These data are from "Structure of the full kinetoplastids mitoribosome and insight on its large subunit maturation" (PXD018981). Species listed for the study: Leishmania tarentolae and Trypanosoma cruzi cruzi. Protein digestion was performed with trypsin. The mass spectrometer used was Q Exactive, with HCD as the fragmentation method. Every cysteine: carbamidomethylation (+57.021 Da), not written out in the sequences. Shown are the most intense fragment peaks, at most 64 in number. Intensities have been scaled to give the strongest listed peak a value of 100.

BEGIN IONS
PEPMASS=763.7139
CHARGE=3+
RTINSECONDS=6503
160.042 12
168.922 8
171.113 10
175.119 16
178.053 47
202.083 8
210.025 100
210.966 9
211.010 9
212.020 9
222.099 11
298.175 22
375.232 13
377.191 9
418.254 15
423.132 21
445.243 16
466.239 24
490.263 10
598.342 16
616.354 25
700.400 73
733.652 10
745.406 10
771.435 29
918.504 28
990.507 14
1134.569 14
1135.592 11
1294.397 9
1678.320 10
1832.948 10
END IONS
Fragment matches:
m/z 175.119: y(1)
m/z 375.232: y(3)
m/z 490.263: y(4)
m/z 700.400: y(6)
m/z 771.435: y(7)
m/z 918.504: y(8)
m/z 1134.569: y(10)
Peptide matches:
- KHRPFDTSDASEFAPLDLSR, fairly confident
Modified residues: none
Molecular formula: C100H153N29O33
Theoretical neutral mass: 2288.1186 Da
Precursor error: +0.6 ppm
Share of listed intensity explained: 29%
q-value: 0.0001
Taxon: Leishmania tarentolae